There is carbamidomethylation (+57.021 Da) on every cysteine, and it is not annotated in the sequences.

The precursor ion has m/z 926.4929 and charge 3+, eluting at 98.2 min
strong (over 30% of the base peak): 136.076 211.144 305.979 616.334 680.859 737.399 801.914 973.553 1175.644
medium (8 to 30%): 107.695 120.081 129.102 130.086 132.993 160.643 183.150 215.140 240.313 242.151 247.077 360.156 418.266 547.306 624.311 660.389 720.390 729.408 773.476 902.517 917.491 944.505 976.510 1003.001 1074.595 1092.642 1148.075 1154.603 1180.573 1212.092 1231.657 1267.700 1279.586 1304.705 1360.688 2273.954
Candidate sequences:
* LPIHRPAPAYDELETTAEILETGIK	near certain, 99%
Molecular formula: C125H201N31O40
Mass error: -2.8 ppm
Share of listed intensity explained: 66%
Protein match: ATP synthase subunit beta (atpD, Q180W5)
Taxon: Clostridioides difficile
Annotated peaks:
680.86	b12^2
616.33	b11^2
1175.64	y11
136.08	immonium Y
973.55	y9
737.40	b13^2
801.91	b14^2
211.14	b2
1074.60	y10
1304.71	y12
418.27	y4
1360.69	b12
1231.66	b11
1003.00	b18^2
183.15	a2
129.10	y1-18
902.52	y8
130.09	y1-17
547.31	y5
660.39	y6
773.48	y7

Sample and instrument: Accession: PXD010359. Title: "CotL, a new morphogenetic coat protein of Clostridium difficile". Sampled organism(s): Clostridioides difficile 630. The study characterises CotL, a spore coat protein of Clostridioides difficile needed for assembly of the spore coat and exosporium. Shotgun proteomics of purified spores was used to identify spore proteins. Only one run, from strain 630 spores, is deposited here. enzyme=trypsin. Instrument and fragmentation method: Q Exactive HF, HCD.